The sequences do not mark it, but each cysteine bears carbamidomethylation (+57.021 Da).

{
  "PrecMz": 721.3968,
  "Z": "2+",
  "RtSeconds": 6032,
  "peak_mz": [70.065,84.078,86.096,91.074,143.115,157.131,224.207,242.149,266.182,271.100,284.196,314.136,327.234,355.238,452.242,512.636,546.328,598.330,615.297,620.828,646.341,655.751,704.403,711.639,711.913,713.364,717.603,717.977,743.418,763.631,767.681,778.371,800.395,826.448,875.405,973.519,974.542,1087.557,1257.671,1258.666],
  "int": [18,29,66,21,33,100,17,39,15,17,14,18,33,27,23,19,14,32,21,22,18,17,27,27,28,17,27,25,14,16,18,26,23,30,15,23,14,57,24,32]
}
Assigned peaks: 598.33: y4, 713.36: y5, 826.45: y6, 973.52: y7, 1087.56: y8, 1257.67: y10, 242.15: b3, 355.24: b4, 620.83: y10-NH3(2+), 452.24: b5-NH3, 157.13: a2, 284.20: internal IGL, 86.10: immonium L/I, 1258.67: y10 iso1
Likeliest peptide: AIGLNFIDIYFR, 0.99
Monoisotopic mass: 1440.7765 Da
Mass error: +1.7 ppm
Share of listed intensity explained: 48%
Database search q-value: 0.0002
From protein: Probable quinone oxidoreductase (L484_001761, W9RR87)

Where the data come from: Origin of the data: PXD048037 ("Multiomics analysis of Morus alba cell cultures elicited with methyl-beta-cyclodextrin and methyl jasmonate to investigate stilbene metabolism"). Sample from Morus alba. Conditions of this sample: material: suspension culture cells; extract: total protein, phenol extraction, tryptic digest; time: 72 h. Peptides were produced with trypsin as the protease. The peptide ions were fragmented by CID; the mass spectrometer was 6550 iFunnel Q-TOF LC/MS.